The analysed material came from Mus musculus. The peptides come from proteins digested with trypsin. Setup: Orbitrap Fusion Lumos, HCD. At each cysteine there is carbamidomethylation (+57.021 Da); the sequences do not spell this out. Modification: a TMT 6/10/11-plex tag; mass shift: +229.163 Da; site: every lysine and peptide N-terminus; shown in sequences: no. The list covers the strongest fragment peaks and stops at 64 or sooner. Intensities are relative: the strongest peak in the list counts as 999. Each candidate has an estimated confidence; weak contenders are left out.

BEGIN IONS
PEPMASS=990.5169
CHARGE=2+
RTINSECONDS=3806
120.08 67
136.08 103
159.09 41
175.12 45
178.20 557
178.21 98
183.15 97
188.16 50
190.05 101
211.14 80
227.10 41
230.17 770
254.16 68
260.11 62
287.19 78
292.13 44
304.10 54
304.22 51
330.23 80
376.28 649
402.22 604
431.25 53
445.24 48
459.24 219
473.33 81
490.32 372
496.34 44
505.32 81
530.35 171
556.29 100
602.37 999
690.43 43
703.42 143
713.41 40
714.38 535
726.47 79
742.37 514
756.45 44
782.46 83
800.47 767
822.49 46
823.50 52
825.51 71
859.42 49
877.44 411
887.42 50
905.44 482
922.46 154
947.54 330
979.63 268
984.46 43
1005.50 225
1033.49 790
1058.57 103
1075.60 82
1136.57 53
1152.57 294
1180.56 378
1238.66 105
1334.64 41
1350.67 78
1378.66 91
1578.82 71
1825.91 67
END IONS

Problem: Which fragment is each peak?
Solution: 376.28 = y1, 505.32 = y2, 602.37 = y3, 703.42 = y4, 800.47 = y5, 947.54 = y6, 1075.60 = y7, 1238.66 = y8, 1578.82 = y11, 287.19 = b1, 402.22 = b2, 459.24 = b3, 556.29 = b4, 742.37 = b5, 905.44 = b6, 1033.49 = b7, 1180.56 = b8, 1378.66 = b10, 782.46 = y5-H2O, 1058.57 = y7-NH3, 887.42 = b6-H2O, 431.25 = a3, 714.38 = a5, 877.44 = a6, 1005.50 = a7, 1152.57 = a8, 1350.67 = a10, 227.10 = internal-PE, 292.13 = internal-YQ, 120.08 = immonium F, 136.08 = immonium Y, 159.09 = immonium W, 230.17 = whole tag

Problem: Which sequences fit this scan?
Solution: GDGPWYQFPTPEK - high, 99%

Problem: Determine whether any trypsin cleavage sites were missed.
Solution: Missed sites: 0.

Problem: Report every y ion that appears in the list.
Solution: y1, y2, y3, y4, y5, y6, y7, y8 and y11.